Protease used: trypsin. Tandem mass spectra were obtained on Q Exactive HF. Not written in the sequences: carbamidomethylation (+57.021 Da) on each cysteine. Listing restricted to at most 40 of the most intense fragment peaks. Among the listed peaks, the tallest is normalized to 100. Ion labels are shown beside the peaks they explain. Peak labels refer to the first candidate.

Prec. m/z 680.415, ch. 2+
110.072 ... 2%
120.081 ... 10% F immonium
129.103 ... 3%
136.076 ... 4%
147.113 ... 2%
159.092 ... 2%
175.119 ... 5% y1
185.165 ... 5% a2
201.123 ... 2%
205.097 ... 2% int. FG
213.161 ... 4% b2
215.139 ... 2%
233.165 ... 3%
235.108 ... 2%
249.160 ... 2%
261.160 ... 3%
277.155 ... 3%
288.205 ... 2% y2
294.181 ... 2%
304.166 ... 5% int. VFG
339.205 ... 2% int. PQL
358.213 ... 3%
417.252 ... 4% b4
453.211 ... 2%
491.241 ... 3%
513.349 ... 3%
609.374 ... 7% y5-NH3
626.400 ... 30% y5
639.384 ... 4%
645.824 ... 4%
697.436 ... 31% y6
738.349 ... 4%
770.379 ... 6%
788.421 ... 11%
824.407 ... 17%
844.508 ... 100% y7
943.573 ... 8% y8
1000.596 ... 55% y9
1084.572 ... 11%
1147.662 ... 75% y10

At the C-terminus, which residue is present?
Arginine (R)

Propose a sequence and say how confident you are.
LVFGVFAPQLLR
Posterior probability: 0.99

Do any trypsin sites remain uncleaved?
No site was missed.

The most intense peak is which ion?
m/z 844.508 = y7; the last 7 residues (FAPQLLR), charge 1+.

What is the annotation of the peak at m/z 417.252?
At m/z 417.252 the ion is b4, which denotes the first 4 residues (LVFG), charge 1+.